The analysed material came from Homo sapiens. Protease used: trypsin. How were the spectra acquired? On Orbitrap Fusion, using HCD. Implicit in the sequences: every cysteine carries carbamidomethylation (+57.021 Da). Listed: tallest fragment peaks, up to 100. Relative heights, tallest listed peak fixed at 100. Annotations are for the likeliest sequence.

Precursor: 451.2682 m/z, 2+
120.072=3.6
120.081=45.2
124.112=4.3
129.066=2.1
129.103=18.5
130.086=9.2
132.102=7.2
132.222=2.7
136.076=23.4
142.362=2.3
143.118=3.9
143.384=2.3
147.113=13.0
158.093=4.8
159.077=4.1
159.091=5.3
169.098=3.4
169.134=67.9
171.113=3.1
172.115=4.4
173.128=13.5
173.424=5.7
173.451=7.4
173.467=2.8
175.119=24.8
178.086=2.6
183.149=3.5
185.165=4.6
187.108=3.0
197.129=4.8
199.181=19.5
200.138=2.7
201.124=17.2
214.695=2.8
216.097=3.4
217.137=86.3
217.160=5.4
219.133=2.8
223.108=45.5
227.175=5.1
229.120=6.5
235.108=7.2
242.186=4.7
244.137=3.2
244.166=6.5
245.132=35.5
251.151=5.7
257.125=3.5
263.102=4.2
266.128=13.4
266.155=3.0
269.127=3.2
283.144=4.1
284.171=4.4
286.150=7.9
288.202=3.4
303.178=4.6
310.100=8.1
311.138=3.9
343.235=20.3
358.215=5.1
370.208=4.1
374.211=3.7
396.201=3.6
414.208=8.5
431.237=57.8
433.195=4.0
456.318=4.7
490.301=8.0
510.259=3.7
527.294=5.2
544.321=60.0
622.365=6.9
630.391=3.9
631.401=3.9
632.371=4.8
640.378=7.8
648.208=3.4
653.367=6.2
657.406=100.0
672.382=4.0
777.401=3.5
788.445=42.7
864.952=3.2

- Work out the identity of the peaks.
  175.119: y(1)+ +R
303.178: y(2)+ +Q
374.211: y(3)+ +A
431.237: y(4)+ +G
544.321: y(5)+ +L
657.406: y(6)+ +L
788.445: y(7)+ +M
245.132: b(2)+ +IM
358.215: b(3)+ +L
158.093: y(1)-NH3+
286.150: y(2)-NH3+
414.208: y(4)-NH3+
527.294: y(5)-NH3+
640.378: y(6)-NH3+
217.137: a(2)+
129.066: internal-GA
143.118: internal-LG-CO
171.113: internal-LG
199.181: internal-LL-CO
227.175: internal-LL
257.125: internal-GAQ
370.208: internal-LGAQ

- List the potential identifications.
  IMLLGAQR
Certainty: almost certain, 99%
Other contenders: none